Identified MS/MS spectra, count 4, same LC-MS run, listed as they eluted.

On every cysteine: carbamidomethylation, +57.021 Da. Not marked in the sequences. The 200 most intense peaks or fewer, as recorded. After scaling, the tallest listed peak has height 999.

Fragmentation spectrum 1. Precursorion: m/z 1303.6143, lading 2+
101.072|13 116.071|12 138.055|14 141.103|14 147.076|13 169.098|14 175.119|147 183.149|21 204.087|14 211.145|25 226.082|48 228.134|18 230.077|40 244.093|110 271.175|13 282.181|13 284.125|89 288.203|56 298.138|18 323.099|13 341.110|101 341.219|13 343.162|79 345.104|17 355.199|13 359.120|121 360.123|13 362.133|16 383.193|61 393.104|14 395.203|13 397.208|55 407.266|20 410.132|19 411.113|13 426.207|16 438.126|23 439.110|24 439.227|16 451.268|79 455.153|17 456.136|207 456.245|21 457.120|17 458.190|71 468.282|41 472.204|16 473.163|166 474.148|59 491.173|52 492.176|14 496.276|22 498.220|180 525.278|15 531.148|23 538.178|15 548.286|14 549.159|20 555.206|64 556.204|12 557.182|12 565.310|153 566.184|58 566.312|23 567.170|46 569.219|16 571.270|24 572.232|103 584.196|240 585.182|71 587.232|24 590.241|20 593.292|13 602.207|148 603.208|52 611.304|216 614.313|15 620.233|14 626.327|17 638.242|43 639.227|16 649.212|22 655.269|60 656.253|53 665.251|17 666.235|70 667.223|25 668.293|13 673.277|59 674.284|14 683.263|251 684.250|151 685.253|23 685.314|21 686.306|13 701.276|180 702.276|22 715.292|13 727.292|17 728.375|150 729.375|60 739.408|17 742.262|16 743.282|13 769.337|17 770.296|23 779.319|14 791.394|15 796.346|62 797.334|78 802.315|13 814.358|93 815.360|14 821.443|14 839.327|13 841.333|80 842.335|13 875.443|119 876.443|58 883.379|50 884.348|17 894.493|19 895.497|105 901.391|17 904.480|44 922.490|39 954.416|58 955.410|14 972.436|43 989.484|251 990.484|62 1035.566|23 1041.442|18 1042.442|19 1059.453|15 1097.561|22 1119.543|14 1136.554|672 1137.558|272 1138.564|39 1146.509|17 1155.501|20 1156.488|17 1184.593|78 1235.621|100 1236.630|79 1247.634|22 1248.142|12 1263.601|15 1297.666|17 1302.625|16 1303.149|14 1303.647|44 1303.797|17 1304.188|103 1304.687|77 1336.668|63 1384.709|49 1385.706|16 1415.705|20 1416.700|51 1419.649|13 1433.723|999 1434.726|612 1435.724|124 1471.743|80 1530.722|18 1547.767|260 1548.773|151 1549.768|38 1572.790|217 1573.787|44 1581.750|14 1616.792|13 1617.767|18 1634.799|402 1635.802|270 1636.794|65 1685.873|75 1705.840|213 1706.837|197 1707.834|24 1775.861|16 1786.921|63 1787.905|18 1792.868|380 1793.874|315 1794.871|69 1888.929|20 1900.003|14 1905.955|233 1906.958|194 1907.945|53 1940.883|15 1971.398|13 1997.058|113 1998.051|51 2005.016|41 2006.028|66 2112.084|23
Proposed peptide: ENDDQVLSASNPTVFNFYNYLR (confident, 99%)
Assigned peaks:
| m/z | ion |
|---|---|
| 101.072 | imm Q |
| 175.119 | y1 |
| 226.082 | b2-H2O |
| 228.134 | int QV |
| 230.077 | int ND |
| 244.093 | b2 |
| 271.175 | y2-NH3 |
| 288.203 | y2 |
| 341.110 | b3-H2O |
| 341.219 | int QVL |
| 343.162 | int DQV |
| 345.104 | int NDD |
| 359.120 | b3 |
| 360.123 | b3 M+1 |
| 451.268 | y3 |
| 456.136 | b4-H2O |
| 456.245 | int DQVL |
| 457.120 | b4-NH3 |
| 458.190 | int DDQV |
| 473.163 | int NDDQ |
| 474.148 | b4 |
| 548.286 | y4-NH3 |
| 565.310 | y4 |
| 566.312 | y4 M+1 |
| 584.196 | b5-H2O |
| 585.182 | b5-NH3 |
| 602.207 | b5 |
| 603.208 | b5 M+1 |
| 673.277 | a6 |
| 674.284 | a6 M+1 |
| 683.263 | b6-H2O |
| 684.250 | b6-NH3 |
| 685.253 | b6-NH3 M+1 |
| 701.276 | b6 |
| 702.276 | b6 M+1 |
| 728.375 | y5 |
| 729.375 | y5 M+1 |
| 796.346 | b7-H2O |
| 797.334 | b7-NH3 |
| 814.358 | b7 |
| 815.360 | b7 M+1 |
| 875.443 | y6 |
| 876.443 | y6 M+1 |
| 883.379 | b8-H2O |
| 901.391 | b8 |
| 954.416 | b9-H2O |
| 972.436 | b9 |
| 989.484 | y7 |
| 990.484 | y7 M+1 |
| 1041.442 | b10-H2O |
| 1042.442 | b10-NH3 |
| 1059.453 | b10 |
| 1136.554 | y8 |
| 1137.558 | y8 M+1 |
| 1138.564 | y8 M+2 |
| 1155.501 | b11-H2O |
| 1156.488 | b11-NH3 |
| 1235.621 | y9 |
| 1236.630 | y9 M+1 |
| 1336.668 | y10 |
| 1415.705 | y11-H2O |
| 1416.700 | y11-NH3 |
| 1433.723 | y11 |
| 1434.726 | y11 M+1 |
| 1435.724 | y11 M+2 |
| 1547.767 | y12 |
| 1548.773 | y12 M+1 |
| 1549.768 | y12 M+2 |
| 1616.792 | y13-H2O |
| 1634.799 | y13 |
| 1635.802 | y13 M+1 |
| 1636.794 | y13 M+2 |
| 1705.840 | y14 |
| 1706.837 | y14 M+1 |
| 1707.834 | y14 M+2 |
| 1792.868 | y15 |
| 1793.874 | y15 M+1 |
| 1794.871 | y15 M+2 |
| 1888.929 | y16-NH3 |
| 1905.955 | y16 |
| 1906.958 | y16 M+1 |
| 1907.945 | y16 M+2 |
| 2005.016 | y17 |
| 2006.028 | y17 M+1 |

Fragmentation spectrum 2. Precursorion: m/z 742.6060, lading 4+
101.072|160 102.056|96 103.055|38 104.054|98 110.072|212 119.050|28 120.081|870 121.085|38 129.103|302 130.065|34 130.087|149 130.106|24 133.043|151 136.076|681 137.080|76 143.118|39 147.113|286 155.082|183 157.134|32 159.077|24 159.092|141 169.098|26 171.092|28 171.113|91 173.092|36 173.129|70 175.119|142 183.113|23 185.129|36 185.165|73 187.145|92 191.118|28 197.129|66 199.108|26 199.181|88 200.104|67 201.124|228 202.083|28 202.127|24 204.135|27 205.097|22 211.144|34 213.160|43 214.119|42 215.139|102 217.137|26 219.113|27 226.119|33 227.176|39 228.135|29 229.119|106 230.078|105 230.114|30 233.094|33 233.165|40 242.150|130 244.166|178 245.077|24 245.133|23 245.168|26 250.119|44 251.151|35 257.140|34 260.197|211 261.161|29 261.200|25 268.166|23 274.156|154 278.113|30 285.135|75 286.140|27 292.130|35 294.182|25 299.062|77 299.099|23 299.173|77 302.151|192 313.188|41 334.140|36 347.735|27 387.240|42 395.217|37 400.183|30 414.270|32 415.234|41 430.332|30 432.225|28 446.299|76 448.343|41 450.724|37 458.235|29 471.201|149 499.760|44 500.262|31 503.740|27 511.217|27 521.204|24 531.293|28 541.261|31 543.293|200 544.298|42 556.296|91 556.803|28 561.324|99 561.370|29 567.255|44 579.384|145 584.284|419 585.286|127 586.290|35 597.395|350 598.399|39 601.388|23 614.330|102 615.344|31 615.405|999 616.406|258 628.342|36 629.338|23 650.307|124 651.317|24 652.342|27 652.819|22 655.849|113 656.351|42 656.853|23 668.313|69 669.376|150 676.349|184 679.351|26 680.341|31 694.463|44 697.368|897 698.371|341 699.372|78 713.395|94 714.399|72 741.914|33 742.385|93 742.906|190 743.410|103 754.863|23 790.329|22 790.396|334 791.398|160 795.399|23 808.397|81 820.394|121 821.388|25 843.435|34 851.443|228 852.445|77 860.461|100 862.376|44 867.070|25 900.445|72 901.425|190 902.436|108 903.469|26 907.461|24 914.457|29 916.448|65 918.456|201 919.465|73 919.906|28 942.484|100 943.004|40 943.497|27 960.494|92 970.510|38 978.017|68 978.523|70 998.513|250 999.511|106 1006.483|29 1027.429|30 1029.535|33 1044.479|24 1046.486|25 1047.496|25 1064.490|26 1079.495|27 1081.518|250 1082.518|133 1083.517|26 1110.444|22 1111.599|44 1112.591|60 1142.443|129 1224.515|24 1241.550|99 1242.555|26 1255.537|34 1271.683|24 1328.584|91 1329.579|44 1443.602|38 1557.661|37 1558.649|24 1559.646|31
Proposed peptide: HFADLLPGFLQAVNDSCYQNDDSVLK isolated at M+1 (probable, 90%)
Assigned peaks:
| m/z | ion |
|---|---|
| 101.072 | imm Q |
| 110.072 | imm H |
| 120.081 | imm F |
| 121.085 | imm F M+1 |
| 129.103 | y1-H2O |
| 130.087 | y1-NH3 |
| 130.106 | y1-H2O M+1 |
| 133.043 | imm C(cam) |
| 136.076 | imm Y |
| 137.080 | imm Y M+1 |
| 143.118 | int AV-CO |
| 147.113 | y1 |
| 155.082 | int PG |
| 171.113 | int AV |
| 185.165 | int VL-CO |
| 191.118 | int FA-CO |
| 199.181 | int LL-CO |
| 200.104 | int QA |
| 201.124 | int DL-CO |
| 202.083 | int ND-CO |
| 202.127 | int DL-CO M+1 |
| 205.097 | int GF |
| 211.144 | int LP |
| 213.160 | int VL |
| 214.119 | int VN |
| 215.139 | y4-NH3²⁺ |
| 219.113 | int FA |
| 227.176 | int LL |
| 229.119 | int DL |
| 230.078 | int ND |
| 233.165 | int FL-CO |
| 242.150 | int LQ |
| 257.140 | a2 |
| 260.197 | y2 |
| 261.161 | int FL |
| 261.200 | y2 M+1 |
| 268.166 | int LPG |
| 285.135 | b2 |
| 286.140 | b2 M+1 |
| 292.130 | int YQ |
| 299.173 | int QAV |
| 302.151 | int PGF |
| 313.188 | int LQA |
| 334.140 | int FAD |
| 400.183 | int AVND |
| 415.234 | int LPGF |
| 446.299 | y4 |
| 450.724 | y8-H2O²⁺ |
| 471.201 | b4 |
| 499.760 | b9²⁺ |
| 500.262 | b9²⁺ M+1 |
| 521.204 | int YQND |
| 541.261 | y9²⁺ |
| 543.293 | int PGFLQ |
| 544.298 | int PGFLQ M+1 |
| 556.296 | b10²⁺ |
| 556.803 | b10²⁺ M+1 |
| 561.324 | y5 |
| 584.284 | b5 |
| 585.286 | b5 M+1 |
| 586.290 | b5 M+2 |
| 614.330 | int PGFLQA |
| 655.849 | b12²⁺ |
| 656.351 | b12²⁺ M+1 |
| 656.853 | b12²⁺ M+2 |
| 669.376 | a6 |
| 676.349 | y6 |
| 697.368 | b6 |
| 698.371 | b6 M+1 |
| 699.372 | b6 M+2 |
| 790.396 | y7 |
| 791.398 | y7 M+1 |
| 851.443 | b8 |
| 852.445 | b8 M+1 |
| 900.445 | y8-H2O |
| 901.425 | y8-NH3 |
| 902.436 | y8-NH3 M+1 |
| 918.456 | y8 |
| 919.465 | y8 M+1 |
| 919.906 | y16-NH3²⁺ |
| 970.510 | a9 |
| 998.513 | b9 |
| 999.511 | b9 M+1 |
| 1064.490 | y9-NH3 |
| 1081.518 | y9 |
| 1082.518 | y9 M+1 |
| 1083.517 | y9 M+2 |
| 1111.599 | b10 |
| 1224.515 | y10-NH3 |
| 1241.550 | y10 |
| 1242.555 | y10 M+1 |
| 1328.584 | y11 |
| 1329.579 | y11 M+1 |
| 1443.602 | y12 |
| 1557.661 | y13 |

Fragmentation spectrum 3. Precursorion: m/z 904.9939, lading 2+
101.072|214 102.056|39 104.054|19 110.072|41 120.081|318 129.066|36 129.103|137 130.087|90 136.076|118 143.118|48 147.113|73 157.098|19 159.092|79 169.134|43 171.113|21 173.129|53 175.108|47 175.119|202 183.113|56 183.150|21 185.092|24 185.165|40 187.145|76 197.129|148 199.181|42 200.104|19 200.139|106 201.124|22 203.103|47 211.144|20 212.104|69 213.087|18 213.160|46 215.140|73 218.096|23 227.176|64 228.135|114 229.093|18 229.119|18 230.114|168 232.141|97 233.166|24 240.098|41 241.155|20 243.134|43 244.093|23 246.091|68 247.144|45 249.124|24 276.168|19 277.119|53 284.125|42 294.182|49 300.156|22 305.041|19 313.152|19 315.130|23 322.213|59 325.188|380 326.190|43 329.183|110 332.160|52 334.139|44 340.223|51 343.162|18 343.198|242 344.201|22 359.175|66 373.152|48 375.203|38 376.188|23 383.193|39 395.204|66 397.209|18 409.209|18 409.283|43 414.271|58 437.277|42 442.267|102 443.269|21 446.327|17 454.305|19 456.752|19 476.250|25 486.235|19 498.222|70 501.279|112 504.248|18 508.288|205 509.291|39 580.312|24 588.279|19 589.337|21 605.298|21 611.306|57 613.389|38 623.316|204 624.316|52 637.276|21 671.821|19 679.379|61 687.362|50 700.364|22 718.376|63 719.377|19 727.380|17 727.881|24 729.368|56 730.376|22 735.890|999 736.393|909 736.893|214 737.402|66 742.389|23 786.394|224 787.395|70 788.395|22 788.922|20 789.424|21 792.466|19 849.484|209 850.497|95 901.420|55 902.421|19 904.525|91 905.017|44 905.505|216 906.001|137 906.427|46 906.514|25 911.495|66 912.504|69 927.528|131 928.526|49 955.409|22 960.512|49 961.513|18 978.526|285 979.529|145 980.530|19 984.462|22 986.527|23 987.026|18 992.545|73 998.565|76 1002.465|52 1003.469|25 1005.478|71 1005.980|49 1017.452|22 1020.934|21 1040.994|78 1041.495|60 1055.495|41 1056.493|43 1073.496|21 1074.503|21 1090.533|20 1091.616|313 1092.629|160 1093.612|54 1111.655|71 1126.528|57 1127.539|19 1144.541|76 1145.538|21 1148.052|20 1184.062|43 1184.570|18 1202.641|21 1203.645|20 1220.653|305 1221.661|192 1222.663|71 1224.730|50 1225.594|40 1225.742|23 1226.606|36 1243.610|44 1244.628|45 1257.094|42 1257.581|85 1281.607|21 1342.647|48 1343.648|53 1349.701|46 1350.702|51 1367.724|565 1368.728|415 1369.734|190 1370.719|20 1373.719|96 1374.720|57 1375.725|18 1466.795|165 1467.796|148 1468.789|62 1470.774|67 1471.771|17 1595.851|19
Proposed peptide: ITQVFELEILDLYGR (confident, 99%)
Assigned peaks:
| m/z | ion |
|---|---|
| 101.072 | imm Q |
| 102.056 | imm E |
| 120.081 | imm F |
| 136.076 | imm Y |
| 175.119 | y1 |
| 187.145 | a2 |
| 197.129 | b2-H2O |
| 199.181 | int IL-CO |
| 200.139 | int QV-CO |
| 201.124 | int LD-CO |
| 212.104 | int TQ-H2O |
| 215.140 | b2 |
| 227.176 | int IL |
| 228.135 | int QV |
| 229.119 | int LD |
| 230.114 | int TQ |
| 232.141 | y2 |
| 243.134 | int EL |
| 247.144 | int VF |
| 249.124 | int FE-CO |
| 277.119 | int FE |
| 325.188 | b3-H2O |
| 326.190 | b3-H2O M+1 |
| 329.183 | int TQV |
| 343.198 | b3 |
| 344.201 | b3 M+1 |
| 375.203 | int QVF |
| 376.188 | int VFE |
| 395.204 | y3 |
| 414.271 | a4 |
| 442.267 | b4 |
| 443.269 | b4 M+1 |
| 476.250 | int TQVF |
| 504.248 | int QVFE |
| 508.288 | y4 |
| 509.291 | y4 M+1 |
| 589.337 | b5 |
| 623.316 | y5 |
| 624.316 | y5 M+1 |
| 700.364 | b6-H2O |
| 718.376 | b6 |
| 719.377 | b6 M+1 |
| 788.922 | y13-H2O²⁺ |
| 789.424 | y13-H2O²⁺ M+1 |
| 849.484 | y7 |
| 960.512 | b8 |
| 961.513 | b8 M+1 |
| 978.526 | y8 |
| 979.529 | y8 M+1 |
| 980.530 | y8 M+2 |
| 1091.616 | y9 |
| 1202.641 | y10-H2O |
| 1203.645 | y10-H2O M+1 |
| 1220.653 | y10 |
| 1221.661 | y10 M+1 |
| 1222.663 | y10 M+2 |
| 1349.701 | y11-H2O |
| 1350.702 | y11-NH3 |
| 1367.724 | y11 |
| 1368.728 | y11 M+1 |
| 1369.734 | y11 M+2 |
| 1466.795 | y12 |
| 1467.796 | y12 M+1 |
| 1468.789 | y12 M+2 |

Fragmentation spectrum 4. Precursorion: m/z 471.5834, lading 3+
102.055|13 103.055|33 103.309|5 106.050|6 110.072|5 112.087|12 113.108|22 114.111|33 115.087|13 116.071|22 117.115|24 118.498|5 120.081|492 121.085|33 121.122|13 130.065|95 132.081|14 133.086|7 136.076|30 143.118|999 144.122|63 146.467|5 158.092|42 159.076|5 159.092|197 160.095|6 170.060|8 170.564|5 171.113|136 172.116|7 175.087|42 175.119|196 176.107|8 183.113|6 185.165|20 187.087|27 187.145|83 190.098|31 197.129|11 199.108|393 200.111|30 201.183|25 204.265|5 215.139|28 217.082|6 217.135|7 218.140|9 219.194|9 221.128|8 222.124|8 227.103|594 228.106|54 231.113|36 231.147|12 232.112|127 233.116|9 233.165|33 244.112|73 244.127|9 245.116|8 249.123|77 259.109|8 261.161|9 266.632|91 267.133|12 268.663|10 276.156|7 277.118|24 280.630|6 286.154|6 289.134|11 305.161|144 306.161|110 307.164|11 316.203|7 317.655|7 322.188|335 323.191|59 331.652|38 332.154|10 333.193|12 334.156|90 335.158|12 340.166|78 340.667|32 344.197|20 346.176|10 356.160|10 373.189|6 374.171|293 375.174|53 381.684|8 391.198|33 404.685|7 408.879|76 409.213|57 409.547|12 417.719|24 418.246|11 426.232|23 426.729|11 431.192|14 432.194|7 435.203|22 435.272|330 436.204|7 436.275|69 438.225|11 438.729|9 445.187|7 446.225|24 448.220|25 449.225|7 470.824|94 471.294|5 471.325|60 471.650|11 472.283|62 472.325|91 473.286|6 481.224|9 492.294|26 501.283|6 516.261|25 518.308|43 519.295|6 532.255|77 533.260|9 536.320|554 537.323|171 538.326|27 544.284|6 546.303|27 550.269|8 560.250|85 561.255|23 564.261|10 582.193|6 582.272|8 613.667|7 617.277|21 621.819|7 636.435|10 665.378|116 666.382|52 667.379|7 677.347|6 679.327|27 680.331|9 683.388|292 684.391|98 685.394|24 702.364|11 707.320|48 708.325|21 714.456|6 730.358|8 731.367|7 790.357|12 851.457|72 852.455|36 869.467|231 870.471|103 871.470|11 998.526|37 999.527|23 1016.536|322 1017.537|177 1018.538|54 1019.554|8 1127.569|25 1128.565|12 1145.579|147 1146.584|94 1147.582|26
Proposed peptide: GIPEFWFTIFR (confident, 99%)
Assigned peaks:
| m/z | ion |
|---|---|
| 102.055 | imm E |
| 112.087 | imm R-NH3 |
| 120.081 | imm F |
| 121.085 | imm F M+1 |
| 143.118 | a2 |
| 144.122 | a2 M+1 |
| 158.092 | y1-NH3 |
| 159.092 | imm W |
| 160.095 | imm W M+1 |
| 171.113 | b2 |
| 172.116 | b2 M+1 |
| 175.119 | y1 |
| 187.145 | int TI-CO |
| 197.129 | int TI-H2O |
| 199.108 | int PE-CO |
| 200.111 | int PE-CO M+1 |
| 215.139 | int TI |
| 218.140 | y3²⁺ |
| 221.128 | int FT-CO |
| 227.103 | int PE |
| 228.106 | int PE M+1 |
| 231.113 | int FT-H2O |
| 233.165 | int IF-CO |
| 249.123 | int FT |
| 259.109 | int EF-H2O |
| 261.161 | int IF |
| 268.663 | y4²⁺ |
| 277.118 | int EF |
| 305.161 | y2-NH3 |
| 306.161 | int FW-CO |
| 307.164 | int FW-CO M+1 |
| 322.188 | y2 |
| 323.191 | y2 M+1 |
| 333.193 | y5-H2O²⁺ |
| 334.156 | int FW |
| 335.158 | int FW M+1 |
| 356.160 | int PEF-H2O |
| 374.171 | int PEF |
| 375.174 | int PEF M+1 |
| 418.246 | y3-NH3 |
| 426.232 | y6-H2O²⁺ |
| 426.729 | y6-NH3²⁺ |
| 435.203 | int WFT |
| 435.272 | y3 |
| 436.204 | int WFT M+1 |
| 436.275 | y3 M+1 |
| 481.224 | int FWF |
| 518.308 | y4-H2O |
| 519.295 | y4-NH3 |
| 536.320 | y4 |
| 537.323 | y4 M+1 |
| 538.326 | y4 M+2 |
| 560.250 | int PEFW |
| 561.255 | int PEFW M+1 |
| 582.272 | int FWFT |
| 621.819 | y9²⁺ |
| 665.378 | y5-H2O |
| 666.382 | y5-H2O M+1 |
| 667.379 | y5-H2O M+2 |
| 683.388 | y5 |
| 684.391 | y5 M+1 |
| 685.394 | y5 M+2 |
| 702.364 | a6 |
| 707.320 | int PEFWF |
| 708.325 | int PEFWF M+1 |
| 730.358 | b6 |
| 731.367 | b6 M+1 |
| 851.457 | y6-H2O |
| 852.455 | y6-H2O M+1 |
| 869.467 | y6 |
| 870.471 | y6 M+1 |
| 871.470 | y6 M+2 |
| 998.526 | y7-H2O |
| 999.527 | y7-H2O M+1 |
| 1016.536 | y7 |
| 1017.537 | y7 M+1 |
| 1018.538 | y7 M+2 |
| 1127.569 | y8-H2O |
| 1128.565 | y8-H2O M+1 |
| 1145.579 | y8 |
| 1146.584 | y8 M+1 |
| 1147.582 | y8 M+2 |

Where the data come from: The sample originates from Homo sapiens. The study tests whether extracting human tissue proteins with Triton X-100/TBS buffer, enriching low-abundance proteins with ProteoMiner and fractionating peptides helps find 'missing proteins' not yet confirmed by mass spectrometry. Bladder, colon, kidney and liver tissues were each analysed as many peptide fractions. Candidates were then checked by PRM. Sample details: material: kidney tissue; method: LC-MS/MS, Q Exactive HF. Enzyme: trypsin. The technique used to fragment the peptides was HCD.